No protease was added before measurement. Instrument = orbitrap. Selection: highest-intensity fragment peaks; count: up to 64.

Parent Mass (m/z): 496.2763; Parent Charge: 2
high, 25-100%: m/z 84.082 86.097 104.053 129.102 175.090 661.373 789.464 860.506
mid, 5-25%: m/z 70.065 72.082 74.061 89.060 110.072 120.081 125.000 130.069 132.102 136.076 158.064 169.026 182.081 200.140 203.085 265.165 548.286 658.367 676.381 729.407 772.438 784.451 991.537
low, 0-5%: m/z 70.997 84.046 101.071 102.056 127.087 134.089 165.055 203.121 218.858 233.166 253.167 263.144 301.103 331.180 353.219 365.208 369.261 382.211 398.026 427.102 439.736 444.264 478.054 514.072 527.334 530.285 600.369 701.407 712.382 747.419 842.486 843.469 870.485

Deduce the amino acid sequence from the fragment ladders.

Converting the precursor at m/z 496.2763 (2+) to neutral mass gives 990.538 Da.

y ions read from the C-terminal end; the starting point is water plus a proton (19.018):
y1 132.102: +113.084 = L/I
y2 263.144: +131.042 = M
y4 548.286: +285.142 = a gap that could be E + R, or V + W
y5 661.373: +113.087 = L/I
y6 789.464: +128.091 = K
y7 860.506: +71.042 = A
MH+ minus the last y ion: 131.04 = M

b series, read from the N-terminus, starting from a proton (1.007):
b2 203.085: +202.078 = a gap that could be A + M, or C + V, or D + S, or T + T
b3 331.180: +128.095 = K
b4 444.264: +113.084 = L/I
b5 600.369: +156.105 = R
b6 729.407: +129.038 = E
Gap between the last b ion and the whole peptide (MH+, less water): 244.13 = a gap that could be F + P, or L/I + M

The spectrum is assigned to MAKLREML, calculated mass 990.535 Da. Note that the steps do not separate L from I.

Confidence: secure, 99%
Annotated peaks: 84.05 [E-H2O immonium] | 84.08 [K-NH3 immonium] | 86.10 [L/I immonium] | 102.06 [E immonium] | 104.05 [M immonium] | 132.10 [y1] | 175.09 [a2] | 200.14 [AK internal] | 203.09 [b2] | 263.14 [y2] | 331.18 [b3] | 365.21 [b6^2+] | 444.26 [b4] | 527.33 [KLRE internal] | 548.29 [y4] | 600.37 [b5] | 661.37 [y5] | 712.38 [b6-NH3] | 729.41 [b6] | 772.44 [y6-NH3] | 789.46 [y6] | 842.49 [y7-H2O] | 843.47 [y7-NH3] | 860.51 [y7] | 991.54 [precursor]